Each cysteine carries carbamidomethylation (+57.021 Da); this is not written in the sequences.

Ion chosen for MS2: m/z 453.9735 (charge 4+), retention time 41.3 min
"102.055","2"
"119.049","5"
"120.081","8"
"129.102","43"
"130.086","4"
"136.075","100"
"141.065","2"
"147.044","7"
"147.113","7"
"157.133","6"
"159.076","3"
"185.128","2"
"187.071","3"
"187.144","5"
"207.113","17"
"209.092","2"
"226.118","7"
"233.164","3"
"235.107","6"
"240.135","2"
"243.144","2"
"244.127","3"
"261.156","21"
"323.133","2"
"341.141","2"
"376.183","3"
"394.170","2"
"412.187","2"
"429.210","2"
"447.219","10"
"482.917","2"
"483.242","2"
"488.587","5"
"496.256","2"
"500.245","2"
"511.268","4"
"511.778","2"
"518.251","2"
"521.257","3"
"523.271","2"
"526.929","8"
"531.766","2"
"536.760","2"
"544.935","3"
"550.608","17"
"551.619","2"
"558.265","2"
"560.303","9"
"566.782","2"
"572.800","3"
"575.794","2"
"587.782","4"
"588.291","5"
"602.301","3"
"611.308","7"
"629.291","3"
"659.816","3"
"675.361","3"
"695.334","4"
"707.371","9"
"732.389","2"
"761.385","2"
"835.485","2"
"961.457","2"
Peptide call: YADNKAEGEKFLADNK (prob. 99%)
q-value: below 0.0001
Order not fixed by the main ion series: G8-K10
Peak identities:
- Y immonium, 136.08
- y1-H2O, 129.10
- y2, 261.16
- a2, 207.11
- y15 3+, 550.61
- y4, 447.22
- y6, 707.37
- y5, 560.30
- F immonium, 120.08
- y14 3+, 526.93
- y11 2+, 611.31
- y1, 147.11
- b2, 235.11
- int. LA-CO, 157.13
- y13 3+, 488.59
- y1-NH3, 130.09
- y9 2+, 511.27
- y11-H2O 2+, 602.30
- int. AD, 187.07
- y2-NH3, 244.13
- y12 2+, 675.36
- int. AD-CO, 159.08
- y3, 376.18
- y4-H2O, 429.21
- y10-H2O 2+, 566.78
- int. LA, 185.13
- E immonium, 102.06
- y2-H2O, 243.14
- y10 2+, 575.79
- b14 3+, 518.25

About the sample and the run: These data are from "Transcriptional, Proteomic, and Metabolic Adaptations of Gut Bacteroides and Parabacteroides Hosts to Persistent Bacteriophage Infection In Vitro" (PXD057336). The sample was digested using trypsin. The instrument was Orbitrap Exploris 480, and the fragmentation method was HCD.